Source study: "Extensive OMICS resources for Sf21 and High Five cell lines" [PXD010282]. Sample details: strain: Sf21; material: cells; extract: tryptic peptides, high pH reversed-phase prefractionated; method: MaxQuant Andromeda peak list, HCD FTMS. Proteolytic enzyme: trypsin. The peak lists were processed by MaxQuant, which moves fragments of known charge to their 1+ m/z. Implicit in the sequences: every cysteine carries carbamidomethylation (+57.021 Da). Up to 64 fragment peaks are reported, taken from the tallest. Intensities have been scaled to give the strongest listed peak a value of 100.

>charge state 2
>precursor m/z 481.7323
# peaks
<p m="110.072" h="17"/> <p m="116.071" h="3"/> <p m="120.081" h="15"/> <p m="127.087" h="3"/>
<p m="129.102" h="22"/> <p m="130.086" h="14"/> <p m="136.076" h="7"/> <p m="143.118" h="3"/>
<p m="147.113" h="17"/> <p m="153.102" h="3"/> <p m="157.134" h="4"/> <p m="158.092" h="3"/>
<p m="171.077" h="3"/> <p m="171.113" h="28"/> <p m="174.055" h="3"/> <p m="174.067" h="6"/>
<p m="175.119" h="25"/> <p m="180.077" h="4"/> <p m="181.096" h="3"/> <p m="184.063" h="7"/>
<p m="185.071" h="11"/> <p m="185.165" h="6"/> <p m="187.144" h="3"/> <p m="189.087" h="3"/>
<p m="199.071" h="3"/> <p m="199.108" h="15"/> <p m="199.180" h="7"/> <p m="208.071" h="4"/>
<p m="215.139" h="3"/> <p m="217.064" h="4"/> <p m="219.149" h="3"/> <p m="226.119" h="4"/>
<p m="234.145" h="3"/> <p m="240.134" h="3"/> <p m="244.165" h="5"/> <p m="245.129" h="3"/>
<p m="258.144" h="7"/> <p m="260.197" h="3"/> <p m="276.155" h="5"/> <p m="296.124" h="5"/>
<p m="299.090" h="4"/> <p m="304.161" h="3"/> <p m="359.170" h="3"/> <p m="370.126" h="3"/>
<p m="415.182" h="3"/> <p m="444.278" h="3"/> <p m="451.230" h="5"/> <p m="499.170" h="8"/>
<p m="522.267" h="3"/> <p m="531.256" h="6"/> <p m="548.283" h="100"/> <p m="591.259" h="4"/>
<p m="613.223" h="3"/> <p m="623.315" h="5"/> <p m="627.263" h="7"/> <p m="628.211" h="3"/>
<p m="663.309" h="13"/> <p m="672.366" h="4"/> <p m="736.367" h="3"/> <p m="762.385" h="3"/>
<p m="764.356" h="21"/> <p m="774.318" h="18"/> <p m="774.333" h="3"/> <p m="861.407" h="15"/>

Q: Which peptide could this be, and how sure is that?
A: TPTDPFER
Confidence: 0.99

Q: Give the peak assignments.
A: imm(F) at 120.081, y1-NH3 at 158.092, a2 at 171.113, y1 at 175.119, b2-H2O at 181.096, b2 at 199.108, int. PF at 245.129, y2 at 304.161, b4 at 415.182, y3 at 451.230, y4-NH3 at 531.256, y4 at 548.283, y5 at 663.309, y6 at 764.356, y7 at 861.407

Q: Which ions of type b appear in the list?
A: b2 and b4.

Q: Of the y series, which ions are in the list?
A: y1, y2, y3, y4, y5, y6 and y7.

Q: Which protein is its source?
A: DNA topoisomerase 2-binding protein 1 (LOC118262823, A0A9R0DUH7, Spodoptera frugiperda), residues 898 to 905 (other genes whose proteins hold it: 1).